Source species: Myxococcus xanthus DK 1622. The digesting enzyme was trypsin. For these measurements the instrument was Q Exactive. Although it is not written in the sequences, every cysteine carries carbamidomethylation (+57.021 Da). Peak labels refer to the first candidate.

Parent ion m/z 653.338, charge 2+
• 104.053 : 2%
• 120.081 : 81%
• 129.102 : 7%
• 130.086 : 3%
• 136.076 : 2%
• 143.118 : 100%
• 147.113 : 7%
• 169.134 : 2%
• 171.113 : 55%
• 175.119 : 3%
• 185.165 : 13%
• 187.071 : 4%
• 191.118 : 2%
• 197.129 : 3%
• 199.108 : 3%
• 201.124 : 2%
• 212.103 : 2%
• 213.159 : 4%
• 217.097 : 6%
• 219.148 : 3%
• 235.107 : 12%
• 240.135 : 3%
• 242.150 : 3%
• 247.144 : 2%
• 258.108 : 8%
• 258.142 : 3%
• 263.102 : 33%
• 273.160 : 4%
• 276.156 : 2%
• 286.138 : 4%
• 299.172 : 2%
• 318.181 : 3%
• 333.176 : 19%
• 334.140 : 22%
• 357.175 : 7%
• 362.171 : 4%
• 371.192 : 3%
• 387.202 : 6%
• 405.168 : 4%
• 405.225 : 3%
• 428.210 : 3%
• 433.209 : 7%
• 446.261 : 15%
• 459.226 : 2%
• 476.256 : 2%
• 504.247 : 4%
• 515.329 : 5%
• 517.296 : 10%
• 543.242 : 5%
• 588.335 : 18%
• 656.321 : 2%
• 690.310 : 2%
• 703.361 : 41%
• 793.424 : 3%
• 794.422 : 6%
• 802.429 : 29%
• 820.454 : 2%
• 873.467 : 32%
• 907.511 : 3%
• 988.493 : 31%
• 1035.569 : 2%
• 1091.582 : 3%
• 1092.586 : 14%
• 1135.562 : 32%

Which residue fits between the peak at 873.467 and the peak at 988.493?
Observed difference: 115.026. Matching residue: aspartate (D). Residue mass: 115.027.

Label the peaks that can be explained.
143.118	a2
120.081	imm F
171.113	b2
703.361	y7
263.102	FD internal
873.467	y9
1135.562	y11
988.493	y10
802.429	y8
334.140	FDA internal
333.176	y3
588.335	y6
446.261	y4
235.107	FD-CO internal
517.296	y5
258.108	DAA internal
129.102	y1-H2O
433.209	b4
357.175	AVDA internal
147.113	y1
286.138	DAV internal
187.071	DA internal
504.247	b5
362.171	VFD internal
219.148	VF-CO internal
258.142	y2-H2O
371.192	DAAL internal
130.086	y1-NH3
242.150	ALG internal
318.181	b3
247.144	VF internal
276.156	y2

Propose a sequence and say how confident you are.
AVFDAVDAALGEK (secure, 99%)

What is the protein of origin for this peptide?
Malonyl CoA-acyl carrier protein transacylase (BHS09_23630, A0AAE6G2D1), residues 31 to 43 (other genes whose proteins hold it: 1).

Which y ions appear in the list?
y1, y2, y3, y4, y5, y6, y7, y8, y9, y10 and y11.